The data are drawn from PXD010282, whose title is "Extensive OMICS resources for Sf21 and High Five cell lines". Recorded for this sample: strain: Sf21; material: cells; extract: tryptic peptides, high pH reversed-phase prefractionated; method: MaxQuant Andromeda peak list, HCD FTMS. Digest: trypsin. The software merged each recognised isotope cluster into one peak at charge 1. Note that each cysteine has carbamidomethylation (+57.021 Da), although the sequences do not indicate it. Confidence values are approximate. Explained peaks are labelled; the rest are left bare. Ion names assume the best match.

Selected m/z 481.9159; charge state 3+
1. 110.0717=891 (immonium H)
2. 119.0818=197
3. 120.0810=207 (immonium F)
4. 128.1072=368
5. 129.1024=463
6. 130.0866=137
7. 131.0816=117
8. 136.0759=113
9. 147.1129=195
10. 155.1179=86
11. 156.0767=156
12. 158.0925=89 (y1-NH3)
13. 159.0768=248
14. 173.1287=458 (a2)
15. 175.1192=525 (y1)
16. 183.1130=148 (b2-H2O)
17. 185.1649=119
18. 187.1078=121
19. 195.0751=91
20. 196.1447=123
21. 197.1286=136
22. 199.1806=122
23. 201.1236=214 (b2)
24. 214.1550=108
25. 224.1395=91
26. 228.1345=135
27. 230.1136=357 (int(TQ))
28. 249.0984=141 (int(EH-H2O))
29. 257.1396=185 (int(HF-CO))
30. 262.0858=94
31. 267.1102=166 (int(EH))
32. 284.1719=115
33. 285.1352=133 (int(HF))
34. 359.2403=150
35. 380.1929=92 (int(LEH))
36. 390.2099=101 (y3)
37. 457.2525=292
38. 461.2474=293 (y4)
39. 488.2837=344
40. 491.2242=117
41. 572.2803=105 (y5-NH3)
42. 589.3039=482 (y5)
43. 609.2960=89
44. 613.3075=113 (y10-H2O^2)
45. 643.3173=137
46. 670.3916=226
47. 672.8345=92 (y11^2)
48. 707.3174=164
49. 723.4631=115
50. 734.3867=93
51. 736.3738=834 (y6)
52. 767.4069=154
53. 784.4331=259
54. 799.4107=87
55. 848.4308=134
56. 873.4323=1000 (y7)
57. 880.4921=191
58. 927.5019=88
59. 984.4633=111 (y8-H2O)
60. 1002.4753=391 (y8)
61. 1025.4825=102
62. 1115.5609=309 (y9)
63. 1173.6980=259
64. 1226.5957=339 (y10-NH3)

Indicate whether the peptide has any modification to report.
None.

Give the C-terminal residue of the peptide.
Arginine, i.e. R.

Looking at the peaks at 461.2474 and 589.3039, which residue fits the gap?
Here the gap is 128.0565, a match for glutamine (Q) with its residue mass of 128.0586.

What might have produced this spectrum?
VTQLEHFQANTR
Assignment confidence: 99%

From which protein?
NADH dehydrogenase [ubiquinone] 1 beta subcomplex subunit 4 (LOC118276302, A0A9R0DEY9, Spodoptera frugiperda), residues 59 to 70.

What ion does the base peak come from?
That peak, m/z 873.4323, is y7: the last 7 residues (HFQANTR), charge 1+.

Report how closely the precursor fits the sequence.
The theoretical value, m/z 481.9162, yields a relative error of -0.5 ppm.